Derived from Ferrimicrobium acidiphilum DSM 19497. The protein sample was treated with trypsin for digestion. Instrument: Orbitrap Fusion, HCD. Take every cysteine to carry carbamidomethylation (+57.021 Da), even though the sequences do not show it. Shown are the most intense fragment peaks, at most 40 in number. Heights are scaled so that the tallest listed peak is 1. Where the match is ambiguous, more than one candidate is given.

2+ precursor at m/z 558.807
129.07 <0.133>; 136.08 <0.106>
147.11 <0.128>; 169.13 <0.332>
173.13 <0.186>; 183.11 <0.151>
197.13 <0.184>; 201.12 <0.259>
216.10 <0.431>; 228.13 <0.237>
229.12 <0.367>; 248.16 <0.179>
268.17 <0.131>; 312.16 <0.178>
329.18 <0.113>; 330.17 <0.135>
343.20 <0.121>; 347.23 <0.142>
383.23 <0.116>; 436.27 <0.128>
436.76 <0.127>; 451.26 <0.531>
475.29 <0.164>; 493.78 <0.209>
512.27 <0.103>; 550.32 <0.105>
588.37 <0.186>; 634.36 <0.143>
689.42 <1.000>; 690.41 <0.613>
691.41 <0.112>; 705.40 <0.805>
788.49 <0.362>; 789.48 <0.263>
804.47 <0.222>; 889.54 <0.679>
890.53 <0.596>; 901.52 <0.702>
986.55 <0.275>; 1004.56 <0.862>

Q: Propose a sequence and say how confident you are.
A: TNPVAMATIAK 99%

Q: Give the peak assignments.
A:
m/z 147.11: y1
m/z 634.36: y6
m/z 705.40: y7
m/z 804.47: y8
m/z 901.52: y9
m/z 451.26: y9++
m/z 216.10: b2
m/z 201.12: y2-NH3
m/z 268.17: internal PVA
Probably mixed in: INTVTIQVTK (2+), giving b2 228.13, y2 248.16, b3 329.18, y3 347.23, y4 475.29, y5 588.37, y6 689.42, y7 788.49, y8 889.54